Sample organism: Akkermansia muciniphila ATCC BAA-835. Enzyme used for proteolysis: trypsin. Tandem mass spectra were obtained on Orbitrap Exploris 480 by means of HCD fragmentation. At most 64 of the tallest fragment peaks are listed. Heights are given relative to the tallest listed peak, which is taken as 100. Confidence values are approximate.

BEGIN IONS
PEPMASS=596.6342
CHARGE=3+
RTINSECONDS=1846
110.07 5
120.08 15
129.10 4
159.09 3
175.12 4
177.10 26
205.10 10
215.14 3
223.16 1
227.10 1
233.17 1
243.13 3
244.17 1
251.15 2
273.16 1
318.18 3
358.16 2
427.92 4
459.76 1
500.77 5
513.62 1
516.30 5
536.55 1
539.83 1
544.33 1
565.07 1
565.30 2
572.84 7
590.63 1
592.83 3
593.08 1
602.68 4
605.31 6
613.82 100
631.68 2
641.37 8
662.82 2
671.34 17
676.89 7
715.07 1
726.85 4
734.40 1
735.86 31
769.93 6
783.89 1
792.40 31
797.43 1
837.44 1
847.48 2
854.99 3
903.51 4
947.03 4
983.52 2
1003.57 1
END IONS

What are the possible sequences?
GFLEDPEWNRLQQR [confident]

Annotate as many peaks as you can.
175.12 y1 +R, 544.33 y4 +LQQ, 500.77 y7(2+) +WNR, 565.30 y8(2+) +E, 613.82 y9(2+) +P, 671.34 y10(2+) +D, 735.86 y11(2+) +E, 792.40 y12(2+) +L, 205.10 b2 +GF, 318.18 b3 +L, 797.43 y6-NH3, 983.52 y7-NH3, 605.31 y9-NH3(2+), 662.82 y10-NH3(2+), 726.85 y11-H2O(2+), 783.89 y12-NH3(2+), 177.10 a2, 590.63 prec-H2O(3+), 215.14 internal-LE-CO, 227.10 internal-PE, 243.13 internal-LE, 358.16 internal-LED, 120.08 Imm-F, 159.09 Imm-W

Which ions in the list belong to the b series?
b2 and b3.